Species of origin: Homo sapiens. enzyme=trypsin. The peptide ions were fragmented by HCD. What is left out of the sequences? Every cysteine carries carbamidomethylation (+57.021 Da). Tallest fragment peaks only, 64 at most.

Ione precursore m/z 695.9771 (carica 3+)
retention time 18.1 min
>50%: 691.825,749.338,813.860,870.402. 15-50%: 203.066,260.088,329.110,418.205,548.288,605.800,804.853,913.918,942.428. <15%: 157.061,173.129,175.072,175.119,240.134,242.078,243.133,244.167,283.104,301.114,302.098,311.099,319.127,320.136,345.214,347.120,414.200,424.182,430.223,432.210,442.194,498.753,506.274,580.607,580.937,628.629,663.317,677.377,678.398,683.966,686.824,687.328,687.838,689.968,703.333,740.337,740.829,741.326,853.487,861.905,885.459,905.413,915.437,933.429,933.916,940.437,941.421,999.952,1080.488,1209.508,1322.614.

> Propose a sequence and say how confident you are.
SDGSLEDGDDVHRAVDNER (almost certain, 99%)

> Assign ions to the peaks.
- y1, 175.12
- y3, 418.21
- y6, 703.33
- y7 2+, 430.22
- y8 2+, 498.75
- y9 2+, 548.29
- y10 2+, 605.80
- y11 2+, 663.32
- y12 2+, 691.83
- y13 2+, 749.34
- y14 2+, 813.86
- y15 2+, 870.40
- y16 2+, 913.92
- y17 2+, 942.43
- b2, 203.07
- b3, 260.09
- b4, 347.12
- y13-H2O 2+, 740.34
- y13-NH3 2+, 740.83
- y14-H2O 2+, 804.85
- y16-NH3 2+, 905.41
- y17-H2O 2+, 933.43
- y17-NH3 2+, 933.92
- b3-H2O, 242.08
- b4-H2O, 329.11
- b5-H2O, 442.19
- a2, 175.07
- a4, 319.13
- precursor-H2O 3+, 689.97
- internal LE, 243.13
- internal EDG, 302.10
- y13-NH3 2+ iso1, 741.33